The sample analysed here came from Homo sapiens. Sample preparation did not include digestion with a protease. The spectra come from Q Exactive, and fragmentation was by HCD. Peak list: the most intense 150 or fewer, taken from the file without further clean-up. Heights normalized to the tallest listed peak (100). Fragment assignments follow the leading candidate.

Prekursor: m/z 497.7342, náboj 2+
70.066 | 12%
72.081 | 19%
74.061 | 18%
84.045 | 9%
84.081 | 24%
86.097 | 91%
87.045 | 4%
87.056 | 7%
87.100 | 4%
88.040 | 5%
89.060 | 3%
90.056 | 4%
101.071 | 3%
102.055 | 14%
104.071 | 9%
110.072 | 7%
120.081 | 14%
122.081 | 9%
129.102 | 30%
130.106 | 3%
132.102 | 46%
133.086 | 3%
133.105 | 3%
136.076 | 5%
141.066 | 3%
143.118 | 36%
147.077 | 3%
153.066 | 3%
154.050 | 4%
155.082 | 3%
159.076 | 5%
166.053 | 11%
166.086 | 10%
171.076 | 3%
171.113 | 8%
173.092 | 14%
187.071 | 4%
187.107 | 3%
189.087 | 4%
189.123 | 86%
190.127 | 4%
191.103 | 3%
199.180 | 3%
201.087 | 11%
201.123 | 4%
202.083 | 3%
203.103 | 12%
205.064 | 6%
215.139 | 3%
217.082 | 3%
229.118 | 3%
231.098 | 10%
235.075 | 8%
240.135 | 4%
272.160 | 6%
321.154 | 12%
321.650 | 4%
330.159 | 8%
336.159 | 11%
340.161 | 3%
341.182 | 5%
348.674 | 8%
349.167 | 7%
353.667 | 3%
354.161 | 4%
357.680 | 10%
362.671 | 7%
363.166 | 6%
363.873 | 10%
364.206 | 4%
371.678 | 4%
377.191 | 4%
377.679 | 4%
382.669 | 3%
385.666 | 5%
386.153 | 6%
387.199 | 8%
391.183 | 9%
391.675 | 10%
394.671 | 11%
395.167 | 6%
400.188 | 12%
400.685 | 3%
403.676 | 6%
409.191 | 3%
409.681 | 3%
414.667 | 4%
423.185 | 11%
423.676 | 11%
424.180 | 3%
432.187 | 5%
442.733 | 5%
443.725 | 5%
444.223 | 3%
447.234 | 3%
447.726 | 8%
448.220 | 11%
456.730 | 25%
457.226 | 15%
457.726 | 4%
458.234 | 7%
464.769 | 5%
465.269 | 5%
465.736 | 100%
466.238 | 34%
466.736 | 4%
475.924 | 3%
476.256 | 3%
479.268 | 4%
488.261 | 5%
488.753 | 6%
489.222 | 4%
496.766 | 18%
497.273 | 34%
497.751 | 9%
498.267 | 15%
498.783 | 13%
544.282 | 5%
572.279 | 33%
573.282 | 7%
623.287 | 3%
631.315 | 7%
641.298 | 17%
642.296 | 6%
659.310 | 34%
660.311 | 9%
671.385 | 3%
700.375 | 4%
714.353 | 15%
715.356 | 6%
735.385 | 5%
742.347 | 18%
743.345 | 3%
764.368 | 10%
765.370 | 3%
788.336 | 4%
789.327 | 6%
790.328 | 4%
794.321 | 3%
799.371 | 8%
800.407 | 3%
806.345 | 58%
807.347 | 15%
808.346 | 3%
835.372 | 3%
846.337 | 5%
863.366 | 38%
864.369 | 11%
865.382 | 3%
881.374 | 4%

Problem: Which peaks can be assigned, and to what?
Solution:
* 74.06 = a1
* 84.05 = Imm-E-H2O
* 86.10 = Imm-L/I
* 87.06 = Imm-N
* 87.10 = Imm-L/I M+1
* 102.06 = Imm-E
* 132.10 = y1
* 133.11 = y1 M+1
* 171.11 = y2-H2O
* 189.12 = y2
* 190.13 = y2 M+1
* 202.08 = NS internal
* 203.10 = a2
* 205.06 = M[Oxidation]G internal
* 231.10 = b2
* 235.08 = SM[Oxidation] internal
* 272.16 = y3-CH4SO
* 321.15 = b6-H2O^2
* 330.16 = b6^2
* 336.16 = y3
* 387.20 = b3
* 394.67 = b7-H2O^2
* 395.17 = b7-NH3^2
* 403.68 = b7^2
* 423.68 = b8-NH3^2
* 424.18 = b8-NH3^2 M+1
* 432.19 = b8^2
* 465.74 = p-CH4SO^2
* 466.24 = p-CH4SO^2 M+1
* 466.74 = p-CH4SO^2 M+2
* 489.22 = p-NH3^2
* 544.28 = a5
* 572.28 = b5
* 573.28 = b5 M+1
* 631.32 = a6
* 641.30 = b6-H2O
* 642.30 = b6-H2O M+1
* 659.31 = b6
* 660.31 = b6 M+1
* 700.38 = y7-CH4SO
* 742.35 = b7-CH4SO
* 743.35 = b7-CH4SO M+1
* 764.37 = y7
* 765.37 = y7 M+1
* 788.34 = b7-H2O
* 799.37 = b8-CH4SO
* 806.35 = b7
* 807.35 = b7 M+1
* 808.35 = b7 M+2
* 835.37 = a8
* 846.34 = b8-NH3
* 863.37 = b8
* 864.37 = b8 M+1

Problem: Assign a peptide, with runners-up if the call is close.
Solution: TERANSM[Oxidation]GL
Est. probability: 99%

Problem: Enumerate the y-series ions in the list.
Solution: y1, y2, y3 and y7.

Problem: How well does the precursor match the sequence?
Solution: Theory gives m/z 497.7347; the error is then -1.1 ppm.